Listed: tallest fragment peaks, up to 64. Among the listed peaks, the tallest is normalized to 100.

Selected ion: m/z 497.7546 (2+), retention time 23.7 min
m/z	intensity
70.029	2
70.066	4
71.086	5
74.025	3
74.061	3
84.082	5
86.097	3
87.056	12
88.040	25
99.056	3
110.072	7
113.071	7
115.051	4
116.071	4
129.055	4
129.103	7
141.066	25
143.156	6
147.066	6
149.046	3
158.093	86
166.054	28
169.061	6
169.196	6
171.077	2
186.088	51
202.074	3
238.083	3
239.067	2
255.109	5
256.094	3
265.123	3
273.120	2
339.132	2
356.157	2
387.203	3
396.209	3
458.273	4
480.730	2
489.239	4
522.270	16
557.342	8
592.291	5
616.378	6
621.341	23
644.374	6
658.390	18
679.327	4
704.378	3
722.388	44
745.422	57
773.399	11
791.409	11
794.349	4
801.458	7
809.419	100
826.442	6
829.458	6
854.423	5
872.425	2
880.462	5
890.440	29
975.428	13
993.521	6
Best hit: NASTVRTVM(ox) - confident, 99%
PTMs: oxidation on M9
Elemental formula: C39H71N13O15S
Matched intensity: 68%
Measured neutral mass: 993.495 Da
Identified fragments:
70.029	2	?
70.066	4	?
71.086	5	?
74.025	3	?
74.061	3	imm T
84.082	5	?
86.097	3	?
87.056	12	a1
88.040	25	?
99.056	3	?
110.072	7	?
113.071	7	?
115.051	4	?
116.071	4	?
129.055	4	?
129.103	7	?
141.066	25	?
143.156	6	?
147.066	6	?
149.046	3	?
158.093	86	a2
166.054	28	y1
169.061	6	b2-NH3
169.196	6	?
171.077	2	?
186.088	51	b2
202.074	3	?
238.083	3	?
239.067	2	?
255.109	5	b3-H2O
256.094	3	b3-NH3
265.123	3	y2
273.120	2	b3
339.132	2	?
356.157	2	b4-H2O
387.203	3	?
396.209	3	y7-H2O^2+
458.273	4	y4-CH4SO
480.730	2	?
489.239	4	prec-NH3^2+
522.270	16	y4
557.342	8	y5-CH4SO
592.291	5	?
616.378	6	?
621.341	23	y5
644.374	6	?
658.390	18	y6-CH4SO
679.327	4	?
704.378	3	y6-H2O
722.388	44	y6
745.422	57	y7-CH4SO
773.399	11	?
791.409	11	y7-H2O
794.349	4	?
801.458	7	a8
809.419	100	y7
826.442	6	?
829.458	6	b8
854.423	5	?
872.425	2	?
880.462	5	y8
890.440	29	?
975.428	13	?
993.521	6	?

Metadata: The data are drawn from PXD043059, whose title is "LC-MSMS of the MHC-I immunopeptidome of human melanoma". The sample was obtained from Homo sapiens. The sample: extract: MHC class I immunoprecipitated peptides. Measurement was carried out with no protease digestion. Which instrument? orbitrap.